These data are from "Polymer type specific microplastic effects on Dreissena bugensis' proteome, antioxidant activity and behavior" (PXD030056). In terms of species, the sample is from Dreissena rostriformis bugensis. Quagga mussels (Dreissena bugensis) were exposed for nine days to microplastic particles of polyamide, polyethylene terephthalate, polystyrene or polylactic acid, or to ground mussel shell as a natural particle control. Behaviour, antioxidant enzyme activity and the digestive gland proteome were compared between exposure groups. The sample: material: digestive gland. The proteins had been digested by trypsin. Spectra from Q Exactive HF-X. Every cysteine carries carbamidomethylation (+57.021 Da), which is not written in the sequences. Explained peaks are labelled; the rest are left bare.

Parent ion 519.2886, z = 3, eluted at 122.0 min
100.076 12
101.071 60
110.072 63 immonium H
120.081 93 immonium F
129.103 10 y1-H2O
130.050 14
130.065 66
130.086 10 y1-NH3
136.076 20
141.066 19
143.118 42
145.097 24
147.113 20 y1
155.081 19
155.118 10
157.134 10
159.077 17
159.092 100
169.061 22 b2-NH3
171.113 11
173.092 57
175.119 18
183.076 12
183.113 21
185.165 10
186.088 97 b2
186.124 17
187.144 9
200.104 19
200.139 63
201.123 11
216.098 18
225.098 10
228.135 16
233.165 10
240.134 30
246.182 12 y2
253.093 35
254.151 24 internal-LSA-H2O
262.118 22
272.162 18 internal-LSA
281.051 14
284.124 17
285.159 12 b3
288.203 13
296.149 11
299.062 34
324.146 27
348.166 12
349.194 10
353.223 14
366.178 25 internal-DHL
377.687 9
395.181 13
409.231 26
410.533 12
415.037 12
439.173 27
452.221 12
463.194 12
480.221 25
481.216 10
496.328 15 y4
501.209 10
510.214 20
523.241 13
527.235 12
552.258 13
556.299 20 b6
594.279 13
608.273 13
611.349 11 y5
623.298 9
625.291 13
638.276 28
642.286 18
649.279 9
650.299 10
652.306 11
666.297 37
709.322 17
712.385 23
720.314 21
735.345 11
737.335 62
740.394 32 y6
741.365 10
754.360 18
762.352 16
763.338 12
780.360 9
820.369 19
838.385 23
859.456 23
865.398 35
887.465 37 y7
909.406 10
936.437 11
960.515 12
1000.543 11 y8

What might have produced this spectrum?
ANVLSALFEDHLVK
Certainty: very high
Other candidates: nothing close